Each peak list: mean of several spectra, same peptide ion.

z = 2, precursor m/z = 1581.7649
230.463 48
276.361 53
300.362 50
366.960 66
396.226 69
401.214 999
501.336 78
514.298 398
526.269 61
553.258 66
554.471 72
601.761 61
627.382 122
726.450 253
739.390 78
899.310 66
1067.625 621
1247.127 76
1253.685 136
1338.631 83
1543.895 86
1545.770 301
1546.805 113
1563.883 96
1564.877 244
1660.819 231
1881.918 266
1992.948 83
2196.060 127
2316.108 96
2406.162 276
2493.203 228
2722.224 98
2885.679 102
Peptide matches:
1. GVGQ(deam)VEVSPNSVQGYDYEADGNGIVLLPER, probability 0.90
Elemental formula: C137H212N36O50
Calculated mass: 3161.5153 Da
Share of listed intensity explained: 58%
Bond coverage: 9 of 29
Protein: Autoinducer 2-binding protein LsrB (lsrB, P76142)
Taxon: Escherichia coli
Order not shown by the fragments: G1-V7, P9-Y15, D16-E18, A19-D20, G21-I24, P28-R30
Peak assignments:
mz,ion
401.214,y3
514.298,y4
526.269,internal-PNSVQ
553.258,b6-H2O
627.382,y5
726.450,y6
1067.625,y10
1253.685,y12
1660.819,y15
2406.162,y22
2493.203,y23

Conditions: In terms of species, the sample is from Escherichia coli. These are HCD spectra.